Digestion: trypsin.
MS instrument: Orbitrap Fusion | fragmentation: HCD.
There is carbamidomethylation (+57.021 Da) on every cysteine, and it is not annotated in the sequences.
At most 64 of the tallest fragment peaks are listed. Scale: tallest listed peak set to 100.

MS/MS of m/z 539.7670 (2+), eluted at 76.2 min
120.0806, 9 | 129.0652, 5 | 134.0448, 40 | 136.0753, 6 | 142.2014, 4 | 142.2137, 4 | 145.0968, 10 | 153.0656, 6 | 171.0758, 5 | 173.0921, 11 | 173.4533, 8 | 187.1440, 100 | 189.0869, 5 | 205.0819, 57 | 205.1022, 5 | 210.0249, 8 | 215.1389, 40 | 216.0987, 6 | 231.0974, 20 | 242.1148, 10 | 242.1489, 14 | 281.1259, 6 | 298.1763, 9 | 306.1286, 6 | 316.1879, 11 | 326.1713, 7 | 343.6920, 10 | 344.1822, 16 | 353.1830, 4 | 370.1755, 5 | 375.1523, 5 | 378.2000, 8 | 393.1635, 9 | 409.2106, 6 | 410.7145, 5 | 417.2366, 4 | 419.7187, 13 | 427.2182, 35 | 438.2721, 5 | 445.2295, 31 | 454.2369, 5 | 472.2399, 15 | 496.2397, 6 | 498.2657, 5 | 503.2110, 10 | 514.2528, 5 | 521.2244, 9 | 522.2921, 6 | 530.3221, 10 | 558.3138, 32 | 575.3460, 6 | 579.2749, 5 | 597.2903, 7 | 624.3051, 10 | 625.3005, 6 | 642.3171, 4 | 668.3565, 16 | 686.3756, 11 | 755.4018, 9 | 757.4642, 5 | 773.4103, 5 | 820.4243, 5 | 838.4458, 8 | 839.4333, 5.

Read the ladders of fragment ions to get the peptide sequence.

A precursor at m/z 539.7670 with charge 2+ means a neutral mass of 1077.519 Da.

y series, read from the C-terminus, beginning at water plus a proton (19.018):
y1 134.0448: +115.0270 = D
y2 205.0819: +71.0371 = A
y3 306.1286: +101.0467 = T
y4 393.1635: +87.0349 = S
y5 521.2244: +128.0609 = Q
Remainder from the last y ion to MH+: 557.30 = a gap of unknown composition

Start at 1.007 (a proton) and follow the b series from the N-terminus:
b2 215.1389: +214.1316 = tentatively L/I + T, order unknown
b3 316.1879: +101.0490 = T
b4 445.2295: +129.0416 = E
b5 558.3138: +113.0843 = L/I
b6 686.3756: +128.0618 = Q
b7 773.4103: +87.0347 = S
Difference between MH+ less water and the last b ion: 287.11 = a gap of unknown composition

So far the sequence reads [214.1316 Da]TELQSTAD, with masses in place of the unread parts. Each L may be isoleucine.

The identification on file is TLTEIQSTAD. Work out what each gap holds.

214.1316 Da is TL, whose residues add up to 214.132.
The whole peptide comes to 1077.519 Da, against 1077.519 measured.

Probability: 99%
Ions assigned: 134.0448 = y1, 205.0819 = y2, 306.1286 = y3, 393.1635 = y4, 521.2244 = y5, 215.1389 = b2, 316.1879 = b3, 445.2295 = b4, 558.3138 = b5, 686.3756 = b6, 773.4103 = b7, 375.1523 = y4-H2O, 503.2110 = y5-H2O, 298.1763 = b3-H2O, 427.2182 = b4-H2O, 668.3565 = b6-H2O, 755.4018 = b7-H2O, 187.1440 = a2, 417.2366 = a4, 530.3221 = a5, 145.0968 = TA-CO internal, 171.0758 = ST-H2O internal, 173.0921 = TA internal, 189.0869 = ST internal, 216.0987 = QS internal, 231.0974 = TE internal, 242.1489 = IQ internal, 326.1713 = LTE-H2O internal, 344.1822 = LTE internal, 472.2399 = TEIQ internal